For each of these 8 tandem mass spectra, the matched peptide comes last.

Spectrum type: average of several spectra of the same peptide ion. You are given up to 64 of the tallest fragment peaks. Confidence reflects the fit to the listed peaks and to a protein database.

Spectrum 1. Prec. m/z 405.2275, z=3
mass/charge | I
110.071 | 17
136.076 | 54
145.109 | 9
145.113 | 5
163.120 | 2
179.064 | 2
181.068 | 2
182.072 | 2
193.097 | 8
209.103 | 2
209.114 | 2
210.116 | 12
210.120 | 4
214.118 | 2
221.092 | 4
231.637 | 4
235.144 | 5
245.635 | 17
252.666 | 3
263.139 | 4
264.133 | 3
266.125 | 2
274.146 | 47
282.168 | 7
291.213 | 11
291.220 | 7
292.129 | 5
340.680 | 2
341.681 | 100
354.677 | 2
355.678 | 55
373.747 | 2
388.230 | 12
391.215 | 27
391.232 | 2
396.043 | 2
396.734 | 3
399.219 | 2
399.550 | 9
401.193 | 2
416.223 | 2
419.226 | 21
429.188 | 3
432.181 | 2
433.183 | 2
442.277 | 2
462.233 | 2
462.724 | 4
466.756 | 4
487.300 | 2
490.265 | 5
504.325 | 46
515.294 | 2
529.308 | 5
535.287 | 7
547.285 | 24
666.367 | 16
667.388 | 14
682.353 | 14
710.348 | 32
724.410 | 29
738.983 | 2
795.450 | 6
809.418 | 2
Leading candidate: [+144.1021]-HHAGYVNK[+144.1021]
Certainty: 0.99
Monoisotopic mass: 1212.6607 Da
Peak identities: 110.071 -> imm. H; 136.076 -> imm. Y; 145.109 -> tag ion; 193.097 -> internal GY-CO; 209.103 -> internal HA; 210.116 -> b2^2; 214.118 -> internal VN; 221.092 -> internal GY; 235.144 -> internal YV-CO; 245.635 -> b3^2; 252.666 -> y3^2; 263.139 -> internal YV; 266.125 -> internal HAG; 274.146 -> b4^2; 282.168 -> b1; 291.213 -> y1; 292.129 -> internal AGY; 355.678 -> b5^2; 388.230 -> y2-NH3; 391.232 -> a2; 399.219 -> precursor-H2O^3; 399.550 -> precursor-NH3^3; 419.226 -> b2; 429.188 -> internal HAGY; 462.233 -> b7^2; 466.756 -> y7^2; 487.300 -> y3-NH3; 490.265 -> b3; 504.325 -> y3; 547.285 -> b4; 667.388 -> y4; 682.353 -> a5; 710.348 -> b5; 724.410 -> y5; 795.450 -> y6; 809.418 -> b6

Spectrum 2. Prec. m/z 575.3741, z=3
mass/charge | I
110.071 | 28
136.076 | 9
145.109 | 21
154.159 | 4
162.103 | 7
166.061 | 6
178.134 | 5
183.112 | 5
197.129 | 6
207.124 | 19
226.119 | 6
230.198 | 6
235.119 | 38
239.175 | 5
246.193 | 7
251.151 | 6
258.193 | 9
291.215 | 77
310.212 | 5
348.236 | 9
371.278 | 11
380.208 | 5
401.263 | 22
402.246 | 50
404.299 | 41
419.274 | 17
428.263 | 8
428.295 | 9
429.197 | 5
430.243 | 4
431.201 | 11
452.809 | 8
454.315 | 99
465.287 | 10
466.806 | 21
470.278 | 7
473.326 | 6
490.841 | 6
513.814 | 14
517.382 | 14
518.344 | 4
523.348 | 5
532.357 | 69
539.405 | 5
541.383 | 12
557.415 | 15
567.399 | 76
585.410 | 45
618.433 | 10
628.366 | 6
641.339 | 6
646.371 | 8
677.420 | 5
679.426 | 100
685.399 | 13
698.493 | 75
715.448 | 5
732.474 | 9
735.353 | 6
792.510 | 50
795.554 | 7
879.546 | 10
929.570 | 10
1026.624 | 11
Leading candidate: [+144.1021]-LITILPHLFLQK[+144.1021]
Certainty: 0.99
Monoisotopic mass: 1723.1004 Da
Peak identities: 110.071 -> imm. H; 145.109 -> tag ion; 207.124 -> internal PH-CO; 230.198 -> a1; 235.119 -> internal PH; 251.151 -> internal HL; 258.193 -> b1; 291.215 -> y1; 371.278 -> b2; 401.263 -> y2-H2O; 402.246 -> y2-NH3; 419.274 -> y2; 454.315 -> b3-H2O; 465.287 -> y6^2; 466.806 -> b7^2; 513.814 -> y7^2; 523.348 -> b8^2; 532.357 -> y3; 557.415 -> a4; 567.399 -> b4-H2O; 585.410 -> b4; 677.420 -> y10^2; 679.426 -> y4; 698.493 -> b5; 792.510 -> y5; 929.570 -> y6; 1026.624 -> y7

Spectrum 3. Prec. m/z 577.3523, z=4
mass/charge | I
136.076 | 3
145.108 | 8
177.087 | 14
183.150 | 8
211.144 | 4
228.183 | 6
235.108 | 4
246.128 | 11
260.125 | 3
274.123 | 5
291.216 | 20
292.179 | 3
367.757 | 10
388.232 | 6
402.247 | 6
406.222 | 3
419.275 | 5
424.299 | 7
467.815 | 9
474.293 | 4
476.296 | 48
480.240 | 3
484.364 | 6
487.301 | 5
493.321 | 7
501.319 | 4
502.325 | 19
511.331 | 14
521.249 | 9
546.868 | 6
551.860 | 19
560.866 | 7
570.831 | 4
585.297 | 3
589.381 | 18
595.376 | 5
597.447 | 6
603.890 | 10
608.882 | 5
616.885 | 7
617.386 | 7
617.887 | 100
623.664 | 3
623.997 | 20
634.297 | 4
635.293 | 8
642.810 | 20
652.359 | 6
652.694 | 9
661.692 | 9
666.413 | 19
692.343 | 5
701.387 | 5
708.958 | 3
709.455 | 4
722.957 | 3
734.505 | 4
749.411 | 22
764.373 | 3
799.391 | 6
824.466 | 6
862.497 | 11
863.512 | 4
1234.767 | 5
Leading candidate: [+144.1021]-LLIIHLSSVNPLIC[+57.0215]IGQK[+144.1021]
Certainty: 0.99
Monoisotopic mass: 2305.3799 Da
Peak identities: 145.108 -> tag ion; 183.150 -> internal PL-CO; 211.144 -> internal PL; 246.128 -> internal IC[+57.0215]-CO; 274.123 -> internal IC[+57.0215]; 291.216 -> y1; 367.757 -> b5^2; 402.247 -> y2-NH3; 419.275 -> y2; 424.299 -> b6^2; 467.815 -> b7^2; 476.296 -> y3; 484.364 -> b3; 502.325 -> b8-H2O^2; 511.331 -> b8^2; 551.860 -> b9-H2O^2; 560.866 -> b9^2; 589.381 -> y4; 597.447 -> b4; 608.882 -> b10-H2O^2; 617.887 -> b10^2; 666.413 -> b11^2; 722.957 -> b12^2; 734.505 -> b5; 749.411 -> y5; 862.497 -> y6; 863.512 -> y6 isotope; 1234.767 -> b10

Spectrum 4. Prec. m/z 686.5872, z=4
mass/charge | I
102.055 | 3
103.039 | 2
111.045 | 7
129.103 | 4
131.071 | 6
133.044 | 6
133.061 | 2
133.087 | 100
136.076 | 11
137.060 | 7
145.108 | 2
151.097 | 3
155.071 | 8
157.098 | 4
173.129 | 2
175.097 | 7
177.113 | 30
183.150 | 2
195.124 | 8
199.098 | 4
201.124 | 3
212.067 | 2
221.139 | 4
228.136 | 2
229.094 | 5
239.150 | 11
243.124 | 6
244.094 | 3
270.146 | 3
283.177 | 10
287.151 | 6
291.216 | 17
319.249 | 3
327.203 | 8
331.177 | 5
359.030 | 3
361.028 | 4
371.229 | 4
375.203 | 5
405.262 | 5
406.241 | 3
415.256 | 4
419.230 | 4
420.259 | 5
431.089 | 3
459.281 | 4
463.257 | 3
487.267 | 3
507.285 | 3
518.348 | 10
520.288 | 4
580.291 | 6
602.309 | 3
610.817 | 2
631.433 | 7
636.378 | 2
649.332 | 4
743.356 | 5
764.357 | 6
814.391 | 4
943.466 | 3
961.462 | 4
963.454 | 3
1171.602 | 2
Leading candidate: [+144.1021]-IFLLC[+57.0215]NNNSLSSLC[+57.0215]AQDENDK[+144.1021]
Certainty: 0.90
Monoisotopic mass: 2742.3197 Da
Peak identities: 102.055 -> imm. E; 133.044 -> imm. C(cam); 145.108 -> tag ion; 291.216 -> y1; 405.262 -> b2; 406.241 -> y2; 518.348 -> b3; 520.288 -> y3; 631.433 -> b4; 649.332 -> y4; 764.357 -> y5; 963.454 -> y7

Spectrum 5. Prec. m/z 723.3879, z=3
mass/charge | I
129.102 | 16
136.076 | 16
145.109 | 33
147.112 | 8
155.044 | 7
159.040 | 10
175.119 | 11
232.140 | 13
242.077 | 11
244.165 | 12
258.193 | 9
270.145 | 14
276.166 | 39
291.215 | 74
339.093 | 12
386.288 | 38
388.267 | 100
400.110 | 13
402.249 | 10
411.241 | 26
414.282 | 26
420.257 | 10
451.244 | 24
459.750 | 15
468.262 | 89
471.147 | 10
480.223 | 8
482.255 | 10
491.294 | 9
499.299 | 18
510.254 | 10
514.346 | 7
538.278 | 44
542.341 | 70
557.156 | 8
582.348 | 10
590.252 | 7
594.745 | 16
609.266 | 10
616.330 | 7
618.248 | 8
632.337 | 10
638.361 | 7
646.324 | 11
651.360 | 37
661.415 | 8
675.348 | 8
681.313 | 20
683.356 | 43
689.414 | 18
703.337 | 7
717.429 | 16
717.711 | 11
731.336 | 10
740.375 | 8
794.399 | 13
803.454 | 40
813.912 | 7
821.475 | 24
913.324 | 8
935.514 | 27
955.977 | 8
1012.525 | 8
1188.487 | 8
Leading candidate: [+144.1021]-LGVQFNPFADNPNYRK[+144.1021]
Certainty: 0.99
Monoisotopic mass: 2167.1418 Da
Peak identities: 136.076 -> imm. Y; 145.109 -> tag ion; 258.193 -> b1; 291.215 -> y1; 386.288 -> a3; 411.241 -> y5^2; 414.282 -> b3; 459.750 -> y6-NH3^2; 468.262 -> y6^2; 514.346 -> a4; 542.341 -> b4; 661.415 -> a5; 683.356 -> y10^2; 689.414 -> b5; 717.711 -> precursor-NH3^3; 740.375 -> y11^2; 803.454 -> b6; 813.912 -> y12^2; 821.475 -> y5; 935.514 -> y6; 955.977 -> y15^2

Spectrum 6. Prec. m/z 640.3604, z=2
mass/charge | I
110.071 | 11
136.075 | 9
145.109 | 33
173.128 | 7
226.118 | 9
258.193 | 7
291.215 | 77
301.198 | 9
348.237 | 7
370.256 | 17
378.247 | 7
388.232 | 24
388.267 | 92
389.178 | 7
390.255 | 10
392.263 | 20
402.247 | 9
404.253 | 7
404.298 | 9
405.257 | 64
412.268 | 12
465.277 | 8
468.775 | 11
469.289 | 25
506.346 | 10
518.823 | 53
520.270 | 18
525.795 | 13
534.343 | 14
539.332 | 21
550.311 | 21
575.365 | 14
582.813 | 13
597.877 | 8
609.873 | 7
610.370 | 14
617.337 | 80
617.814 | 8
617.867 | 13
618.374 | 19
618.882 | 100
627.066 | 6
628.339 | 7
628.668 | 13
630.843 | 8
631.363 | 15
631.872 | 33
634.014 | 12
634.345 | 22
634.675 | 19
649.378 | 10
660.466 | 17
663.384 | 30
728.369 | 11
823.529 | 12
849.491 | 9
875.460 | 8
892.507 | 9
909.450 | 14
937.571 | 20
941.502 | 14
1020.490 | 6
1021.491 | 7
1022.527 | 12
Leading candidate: [+144.1021]-ILYEPDNK[+144.1021]
Certainty: 0.99
Monoisotopic mass: 1278.7063 Da
Peak identities: 136.075 -> imm. Y; 145.109 -> tag ion; 258.193 -> b1; 291.215 -> y1; 388.232 -> y2-NH3; 405.257 -> y2; 506.346 -> a3; 534.343 -> b3; 617.337 -> y4; 663.384 -> b4; 728.369 -> y5-H2O; 875.460 -> b6; 909.450 -> y6; 1022.527 -> y7

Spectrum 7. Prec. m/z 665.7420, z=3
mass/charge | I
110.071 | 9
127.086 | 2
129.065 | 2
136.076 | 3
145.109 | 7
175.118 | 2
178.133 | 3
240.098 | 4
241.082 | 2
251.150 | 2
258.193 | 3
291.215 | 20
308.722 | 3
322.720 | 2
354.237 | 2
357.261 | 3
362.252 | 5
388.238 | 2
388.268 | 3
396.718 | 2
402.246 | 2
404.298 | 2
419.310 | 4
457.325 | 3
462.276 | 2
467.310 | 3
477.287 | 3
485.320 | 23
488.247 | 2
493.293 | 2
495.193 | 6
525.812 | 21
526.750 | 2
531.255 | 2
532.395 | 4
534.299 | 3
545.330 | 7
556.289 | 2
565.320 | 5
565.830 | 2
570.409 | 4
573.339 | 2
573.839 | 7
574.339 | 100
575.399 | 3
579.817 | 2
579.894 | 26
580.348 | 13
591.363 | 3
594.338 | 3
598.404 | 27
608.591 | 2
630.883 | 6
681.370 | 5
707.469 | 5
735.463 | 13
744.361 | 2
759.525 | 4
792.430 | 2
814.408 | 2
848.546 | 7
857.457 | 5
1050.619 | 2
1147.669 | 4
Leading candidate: [+144.1021]-LVQLHIPPK[+144.1021]FNEK[+144.1021]
Certainty: 0.99
Monoisotopic mass: 1994.2042 Da
Peak identities: 110.071 -> imm. H; 145.109 -> tag ion; 251.150 -> internal LH; 258.193 -> b1; 291.215 -> y1; 357.261 -> b2; 402.246 -> y2-H2O; 457.325 -> a3; 467.310 -> b3-H2O; 477.287 -> y5^2; 485.320 -> b3; 525.812 -> y6^2; 534.299 -> y3; 565.830 -> y7-NH3^2; 570.409 -> a4; 574.339 -> y7^2; 598.404 -> b4; 630.883 -> y8^2; 681.370 -> y4; 707.469 -> a5; 735.463 -> b5; 848.546 -> b6; 857.457 -> internal PPK[+144.1021]FNE; 1050.619 -> y6; 1147.669 -> y7

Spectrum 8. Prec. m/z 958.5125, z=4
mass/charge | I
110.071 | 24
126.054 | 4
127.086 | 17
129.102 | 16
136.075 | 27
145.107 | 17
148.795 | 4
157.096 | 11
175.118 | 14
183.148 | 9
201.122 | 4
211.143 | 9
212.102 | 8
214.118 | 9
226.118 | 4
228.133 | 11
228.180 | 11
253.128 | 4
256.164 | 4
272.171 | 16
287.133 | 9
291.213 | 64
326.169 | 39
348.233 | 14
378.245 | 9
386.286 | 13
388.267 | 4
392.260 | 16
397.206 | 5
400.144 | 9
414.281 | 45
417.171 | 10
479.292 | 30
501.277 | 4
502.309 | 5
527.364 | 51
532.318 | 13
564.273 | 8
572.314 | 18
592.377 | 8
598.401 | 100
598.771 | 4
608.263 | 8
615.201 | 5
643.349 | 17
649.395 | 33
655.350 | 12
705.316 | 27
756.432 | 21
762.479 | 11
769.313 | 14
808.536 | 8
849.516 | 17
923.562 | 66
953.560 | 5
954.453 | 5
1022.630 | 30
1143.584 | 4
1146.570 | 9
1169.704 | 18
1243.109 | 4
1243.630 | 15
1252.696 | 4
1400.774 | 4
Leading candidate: [+144.1021]-LGVIAPIDVFIPPGPTGM[+15.9949]DPSHTSFFQSLGISTK[+144.1021]
Certainty: 0.90
Monoisotopic mass: 3830.0208 Da
Peak identities: 110.071 -> imm. H; 129.102 -> internal GV-CO; 145.107 -> tag ion; 157.096 -> internal GV; 183.148 -> internal PI-CO; 201.122 -> internal SL; 211.143 -> internal PI; 291.213 -> y1; 326.169 -> internal PID; 386.286 -> a3; 392.260 -> y2; 397.206 -> internal APID; 414.281 -> b3; 479.292 -> y3; 527.364 -> b4; 592.377 -> y4; 598.401 -> b5; 649.395 -> y5; 762.479 -> y6; 808.536 -> b7; 849.516 -> y7; 923.562 -> b8; 1022.630 -> b9; 1169.704 -> b10

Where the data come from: The analysed material came from Plasmodium falciparum. Fragmentation mode: HCD.